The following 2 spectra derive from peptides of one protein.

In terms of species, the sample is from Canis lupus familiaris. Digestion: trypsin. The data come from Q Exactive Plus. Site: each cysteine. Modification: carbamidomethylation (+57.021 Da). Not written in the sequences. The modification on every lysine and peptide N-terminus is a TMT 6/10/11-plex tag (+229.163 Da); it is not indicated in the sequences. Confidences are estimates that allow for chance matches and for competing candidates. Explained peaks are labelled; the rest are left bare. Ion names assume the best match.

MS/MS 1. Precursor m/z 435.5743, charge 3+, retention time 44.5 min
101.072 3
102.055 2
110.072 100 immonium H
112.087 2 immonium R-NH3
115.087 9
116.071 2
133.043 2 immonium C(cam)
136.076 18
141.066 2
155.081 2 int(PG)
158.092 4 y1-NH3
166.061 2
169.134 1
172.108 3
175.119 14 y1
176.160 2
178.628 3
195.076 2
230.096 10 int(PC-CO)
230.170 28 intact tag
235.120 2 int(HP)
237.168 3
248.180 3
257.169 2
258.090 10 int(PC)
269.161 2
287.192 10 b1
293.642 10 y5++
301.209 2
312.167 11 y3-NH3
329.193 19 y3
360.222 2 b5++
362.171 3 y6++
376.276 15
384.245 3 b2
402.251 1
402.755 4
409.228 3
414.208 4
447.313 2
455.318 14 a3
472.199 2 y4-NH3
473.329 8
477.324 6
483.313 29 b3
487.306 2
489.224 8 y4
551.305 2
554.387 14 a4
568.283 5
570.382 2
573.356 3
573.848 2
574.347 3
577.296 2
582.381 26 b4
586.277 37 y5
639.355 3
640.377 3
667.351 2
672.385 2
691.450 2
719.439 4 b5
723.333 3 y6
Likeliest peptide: GPVVHPCPGR (0.99)

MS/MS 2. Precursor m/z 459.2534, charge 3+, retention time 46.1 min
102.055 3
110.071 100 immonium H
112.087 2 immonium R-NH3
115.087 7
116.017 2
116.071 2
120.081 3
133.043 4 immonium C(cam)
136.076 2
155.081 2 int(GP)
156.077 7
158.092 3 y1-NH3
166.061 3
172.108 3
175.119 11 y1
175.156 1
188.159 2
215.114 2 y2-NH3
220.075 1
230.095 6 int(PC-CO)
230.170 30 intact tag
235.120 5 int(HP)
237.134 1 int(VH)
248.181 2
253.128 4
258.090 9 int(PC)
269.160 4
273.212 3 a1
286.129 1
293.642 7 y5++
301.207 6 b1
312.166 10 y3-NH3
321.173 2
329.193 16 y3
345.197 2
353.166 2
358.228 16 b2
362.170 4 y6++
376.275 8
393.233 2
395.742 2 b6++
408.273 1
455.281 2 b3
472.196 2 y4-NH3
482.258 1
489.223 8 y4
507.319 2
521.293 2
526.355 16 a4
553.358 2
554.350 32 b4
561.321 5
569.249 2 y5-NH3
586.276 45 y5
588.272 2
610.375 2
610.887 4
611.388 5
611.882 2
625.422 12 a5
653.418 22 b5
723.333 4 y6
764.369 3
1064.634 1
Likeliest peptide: AGPVVHPCPGR (0.99)

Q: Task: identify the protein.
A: Alpha-2-HS-glycoprotein (AHSG, A0A8C0P2U0).

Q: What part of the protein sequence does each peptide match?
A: AGPVVHPCPGR (349-359), GPVVHPCPGR (350-359).

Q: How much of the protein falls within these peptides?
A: Coverage by residue: 11 of 365 (3%).